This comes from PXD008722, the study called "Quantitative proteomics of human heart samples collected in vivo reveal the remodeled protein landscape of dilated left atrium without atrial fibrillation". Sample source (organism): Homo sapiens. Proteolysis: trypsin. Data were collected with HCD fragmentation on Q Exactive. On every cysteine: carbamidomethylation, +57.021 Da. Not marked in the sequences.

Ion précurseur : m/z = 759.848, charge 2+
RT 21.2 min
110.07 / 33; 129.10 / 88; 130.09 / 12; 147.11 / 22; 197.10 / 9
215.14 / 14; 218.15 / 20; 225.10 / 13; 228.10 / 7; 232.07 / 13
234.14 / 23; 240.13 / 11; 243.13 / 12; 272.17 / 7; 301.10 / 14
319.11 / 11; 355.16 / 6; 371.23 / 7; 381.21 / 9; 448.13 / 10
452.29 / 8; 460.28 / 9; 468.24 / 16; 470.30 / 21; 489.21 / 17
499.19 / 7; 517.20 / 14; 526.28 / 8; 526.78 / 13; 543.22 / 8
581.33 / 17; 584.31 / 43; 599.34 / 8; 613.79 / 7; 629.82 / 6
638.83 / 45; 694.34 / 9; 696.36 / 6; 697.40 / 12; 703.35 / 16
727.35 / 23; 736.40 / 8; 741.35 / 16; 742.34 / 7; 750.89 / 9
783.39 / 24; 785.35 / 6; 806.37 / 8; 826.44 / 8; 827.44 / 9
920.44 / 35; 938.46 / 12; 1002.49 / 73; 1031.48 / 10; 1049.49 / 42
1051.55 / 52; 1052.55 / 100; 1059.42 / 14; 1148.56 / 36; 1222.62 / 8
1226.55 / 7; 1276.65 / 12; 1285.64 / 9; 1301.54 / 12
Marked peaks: y1 +K (147.11) | y2 +A (218.15) | y4 +LQ[+0.9840] (460.28) | y7 +CAD (806.37) | y9 +PV (1002.49) | y11++ +SH (613.79) | b4 (517.20) | b9 (1059.42) | b11 +LQ[+0.9840] (1301.54) | y1-H2O (129.10) | y1-NH3 (130.09) | b4-H2O (499.19) | a4 (489.21) | imm. H (110.07)
Proposed peptide: YESHPVCADLQ[+0.9840]AK
Posterior probability: 98%
Modifications: deamidation on Q11 | Intensity explained: 29% | Protein: MICOS complex subunit MIC19 (CHCHD3, Q9NX63) | Protein positions: 177-189 | Organism: Homo sapiens